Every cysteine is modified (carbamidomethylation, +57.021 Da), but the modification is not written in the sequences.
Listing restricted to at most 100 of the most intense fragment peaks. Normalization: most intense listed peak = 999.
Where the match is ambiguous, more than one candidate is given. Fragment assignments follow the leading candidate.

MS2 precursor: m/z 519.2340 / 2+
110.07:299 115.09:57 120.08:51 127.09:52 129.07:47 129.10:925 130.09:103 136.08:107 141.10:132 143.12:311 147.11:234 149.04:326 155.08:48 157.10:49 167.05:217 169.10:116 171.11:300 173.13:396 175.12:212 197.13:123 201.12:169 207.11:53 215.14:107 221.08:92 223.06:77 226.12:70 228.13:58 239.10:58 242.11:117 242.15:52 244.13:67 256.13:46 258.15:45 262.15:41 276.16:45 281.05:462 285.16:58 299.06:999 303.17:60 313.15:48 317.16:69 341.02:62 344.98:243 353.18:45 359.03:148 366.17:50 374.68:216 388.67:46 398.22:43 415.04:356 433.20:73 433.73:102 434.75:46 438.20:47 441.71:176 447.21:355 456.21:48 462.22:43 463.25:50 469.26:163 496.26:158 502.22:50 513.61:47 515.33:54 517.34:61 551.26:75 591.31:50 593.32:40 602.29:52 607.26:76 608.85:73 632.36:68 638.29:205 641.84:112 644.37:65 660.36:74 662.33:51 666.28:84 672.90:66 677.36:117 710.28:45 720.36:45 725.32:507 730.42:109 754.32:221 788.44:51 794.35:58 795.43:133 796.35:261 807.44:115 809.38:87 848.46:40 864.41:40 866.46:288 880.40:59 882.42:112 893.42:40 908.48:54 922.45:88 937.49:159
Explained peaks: 175.12 (y1), 551.26 (y4), 638.29 (y5), 725.32 (y6), 796.35 (y7), 893.42 (y8), 447.21 (y8 2+), 242.11 (b3), 313.15 (b4), 438.20 (y8-H2O 2+), 285.16 (a4), 120.08 (imm. F)
Candidates, best first:
* SGPASSFNDR (prob. 0.90)
PTMs: none; Elemental formula: C42H64N14O17; Calculated mass: 1036.4574 Da; Precursor mass error: -3.8 ppm; Bond coverage: 6 of 9; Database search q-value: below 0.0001
Probable second peptide in the scan: VAAYDKLEK (2+), giving 147.11 (y1), 171.11 (b2), 242.15 (b3), 276.16 (y2), 517.34 (y4), 632.36 (y5), 866.46 (y7), 937.49 (y8)

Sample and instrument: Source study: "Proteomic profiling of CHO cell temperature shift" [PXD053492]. organism=Cricetulus griseus. The digestion used trypsin. For these measurements the instrument was Orbitrap Eclipse and fragmentation was done by HCD.